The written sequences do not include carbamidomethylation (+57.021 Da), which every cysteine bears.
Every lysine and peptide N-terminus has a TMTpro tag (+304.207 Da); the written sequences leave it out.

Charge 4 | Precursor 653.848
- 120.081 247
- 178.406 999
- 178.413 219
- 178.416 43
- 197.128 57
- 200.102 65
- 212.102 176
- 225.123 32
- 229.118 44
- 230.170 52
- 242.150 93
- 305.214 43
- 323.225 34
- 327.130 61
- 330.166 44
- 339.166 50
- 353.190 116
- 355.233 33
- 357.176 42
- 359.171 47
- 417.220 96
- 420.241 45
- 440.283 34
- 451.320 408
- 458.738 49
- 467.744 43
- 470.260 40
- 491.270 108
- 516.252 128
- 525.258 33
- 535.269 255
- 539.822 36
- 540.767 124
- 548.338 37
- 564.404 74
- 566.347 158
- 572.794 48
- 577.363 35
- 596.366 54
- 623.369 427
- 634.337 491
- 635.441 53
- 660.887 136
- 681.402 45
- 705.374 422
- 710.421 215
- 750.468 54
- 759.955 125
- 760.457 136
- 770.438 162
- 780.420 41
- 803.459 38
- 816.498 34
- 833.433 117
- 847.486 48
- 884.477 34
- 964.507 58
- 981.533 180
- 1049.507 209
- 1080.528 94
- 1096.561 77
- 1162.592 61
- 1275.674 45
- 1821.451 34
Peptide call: DDVAQTDLLQIDPNFGS[Formyl]K
ID confidence: 90%
Lower-ranked matches: none close
PTMs: formylation on S17
Formula: C102[13C]14H184N24[15N]4O39
Bond coverage: 15 of 17
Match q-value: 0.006
Protein match: Amino acid transporter heavy chain SLC3A2 (SLC3A2, P08195)
Location: 270-287
Taxon: Homo sapiens
Precursor neutral mass: 2611.363 Da
Order not fixed by the main ion series: T6-D7, Q10-I11
Peak identities:
- 120.081 247 (imm. F)
- 178.406 999 (?)
- 178.413 219 (?)
- 178.416 43 (?)
- 197.128 57 (?)
- 200.102 65 (internal AQ)
- 212.102 176 (internal PN)
- 225.123 32 (?)
- 229.118 44 (internal DL)
- 230.170 52 (?)
- 242.150 93 (internal LQ)
- 305.214 43 (cleaved tag)
- 323.225 34 (?)
- 327.130 61 (internal DPN)
- 330.166 44 (internal TDL)
- 339.166 50 (?)
- 353.190 116 (?)
- 355.233 33 (internal LLQ)
- 357.176 42 (internal QID)
- 359.171 47 (internal PNF)
- 417.220 96 (?)
- 420.241 45 (b1)
- 440.283 34 (?)
- 451.320 408 (y1)
- 458.738 49 (?)
- 467.744 43 (?)
- 470.260 40 (internal DLLQ)
- 491.270 108 (y6 2+)
- 516.252 128 (?)
- 525.258 33 (?)
- 535.269 255 (b2)
- 539.822 36 (?)
- 540.767 124 (?)
- 548.338 37 (y2-H2O)
- 564.404 74 (?)
- 566.347 158 (y2)
- 572.794 48 (?)
- 577.363 35 (?)
- 596.366 54 (?)
- 623.369 427 (y3)
- 634.337 491 (b3)
- 635.441 53 (?)
- 660.887 136 (?)
- 681.402 45 (?)
- 705.374 422 (b4)
- 710.421 215 (?)
- 750.468 54 (?)
- 759.955 125 (?)
- 760.457 136 (?)
- 770.438 162 (y4)
- 780.420 41 (?)
- 803.459 38 (?)
- 816.498 34 (?)
- 833.433 117 (b5)
- 847.486 48 (?)
- 884.477 34 (y5)
- 964.507 58 (y6-NH3)
- 981.533 180 (y6)
- 1049.507 209 (b7)
- 1080.528 94 (?)
- 1096.561 77 (y7)
- 1162.592 61 (b8)
- 1275.674 45 (b9)
- 1821.451 34 (?)

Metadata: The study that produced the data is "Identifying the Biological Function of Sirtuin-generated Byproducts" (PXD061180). The sample originates from Homo sapiens. Conditions of this sample: strain: HCT116; material: cell lysate; extract: soluble fraction after 48-58 °C heat gradient; multiplexed treatments: water control, O-acetyl-ADP-ribose, ADP-ribose, nicotinamide, NAD, AMP (1 mM each). Protein cleavage by trypsin. MS2 spectra: HCD, acquired on Orbitrap Fusion Lumos.